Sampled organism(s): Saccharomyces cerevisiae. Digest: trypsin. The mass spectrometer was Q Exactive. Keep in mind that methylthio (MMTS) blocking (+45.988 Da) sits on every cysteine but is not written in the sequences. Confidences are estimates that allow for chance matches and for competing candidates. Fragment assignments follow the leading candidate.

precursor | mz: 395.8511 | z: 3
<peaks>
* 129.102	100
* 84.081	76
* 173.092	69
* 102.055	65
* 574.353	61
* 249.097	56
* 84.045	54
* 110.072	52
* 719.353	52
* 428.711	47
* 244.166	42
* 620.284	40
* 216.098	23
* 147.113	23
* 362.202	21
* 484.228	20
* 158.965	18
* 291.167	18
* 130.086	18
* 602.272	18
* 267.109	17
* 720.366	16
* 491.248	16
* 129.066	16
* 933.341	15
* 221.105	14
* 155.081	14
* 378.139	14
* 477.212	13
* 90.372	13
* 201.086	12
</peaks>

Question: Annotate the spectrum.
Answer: 147.11 y1 +K | 291.17 y3 +GS | 362.20 y4 +A | 491.25 y5 +E | 620.28 y6 +E | 719.35 y7 +V | 428.71 y8²⁺ +H | 201.09 b2 +AE | 129.10 y1-H2O | 130.09 y1-NH3 | 602.27 y6-H2O | 484.23 y9-H2O²⁺ | 173.09 a2 | 216.10 int(AGS) | 84.05 imm E-H2O | 84.08 imm K-NH3 | 102.06 imm E | 110.07 imm H

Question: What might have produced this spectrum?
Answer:
1. AEEHVEEAGSK (confidence 0.99)